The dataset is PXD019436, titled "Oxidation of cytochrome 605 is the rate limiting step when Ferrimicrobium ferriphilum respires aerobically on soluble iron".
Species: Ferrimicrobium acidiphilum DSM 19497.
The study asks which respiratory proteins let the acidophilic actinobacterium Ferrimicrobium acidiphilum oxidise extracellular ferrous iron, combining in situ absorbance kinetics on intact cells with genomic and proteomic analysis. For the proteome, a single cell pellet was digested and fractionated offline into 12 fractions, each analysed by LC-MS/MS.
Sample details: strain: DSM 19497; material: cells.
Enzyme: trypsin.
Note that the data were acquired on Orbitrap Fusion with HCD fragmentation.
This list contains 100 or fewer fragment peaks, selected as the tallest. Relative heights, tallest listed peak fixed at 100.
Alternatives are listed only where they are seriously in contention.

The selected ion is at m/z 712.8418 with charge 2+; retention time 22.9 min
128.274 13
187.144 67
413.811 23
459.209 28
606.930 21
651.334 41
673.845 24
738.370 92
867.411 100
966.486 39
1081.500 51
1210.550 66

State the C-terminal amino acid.
Arginine (R)

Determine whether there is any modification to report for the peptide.
The answer is no.

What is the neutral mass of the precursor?
1423.669 Da, calculated as (m/z − 1.00728) × 2.

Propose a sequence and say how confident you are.
#1 TLEDVESPNAGHR - 99%

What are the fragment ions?
187.144 a2, 459.209 b4, 651.334 y6, 738.370 y7, 867.411 y8, 966.486 y9, 1081.500 y10, 1210.550 y11

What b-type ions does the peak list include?
b4.

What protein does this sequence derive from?
Uncharacterized protein (FEAC_23950, A0A0D8FRE1), residues 70 to 82.

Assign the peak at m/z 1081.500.
mz=1081.500; ion=y10; description=the last 10 residues (DVESPNAGHR), charge 1+

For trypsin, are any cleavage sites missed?
Missed cleavages: none.